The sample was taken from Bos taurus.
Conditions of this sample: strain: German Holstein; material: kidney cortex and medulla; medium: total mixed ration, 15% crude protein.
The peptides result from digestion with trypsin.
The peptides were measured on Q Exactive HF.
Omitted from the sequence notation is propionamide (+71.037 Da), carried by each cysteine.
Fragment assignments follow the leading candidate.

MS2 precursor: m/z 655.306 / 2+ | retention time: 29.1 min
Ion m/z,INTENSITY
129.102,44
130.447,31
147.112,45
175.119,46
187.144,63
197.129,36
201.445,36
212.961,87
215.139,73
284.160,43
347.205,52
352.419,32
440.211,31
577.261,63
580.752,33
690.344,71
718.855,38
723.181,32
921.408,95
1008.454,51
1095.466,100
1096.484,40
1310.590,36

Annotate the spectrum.
m/z 175.12: y1 +R
m/z 347.21: y3 +AT
m/z 577.26: y5 +DD
m/z 690.34: y6 +I
m/z 921.41: y8 +GC
m/z 1008.45: y9 +S
m/z 1095.47: y10 +S
m/z 215.14: b2 +LT
m/z 197.13: b2-H2O
m/z 284.16: b3-H2O
m/z 187.14: a2

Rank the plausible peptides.
1) LTSSGCIDDATR | almost certain

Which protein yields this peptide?
Inositol hexakisphosphate and diphosphoinositol-pentakisphosphate kinase (PPIP5K2, A0A3Q1M2A3), residues 1112 to 1123.

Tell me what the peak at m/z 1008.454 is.
Peak m/z 1008.454 -> y9: the last 9 residues (SGCIDDATR), charge 1+.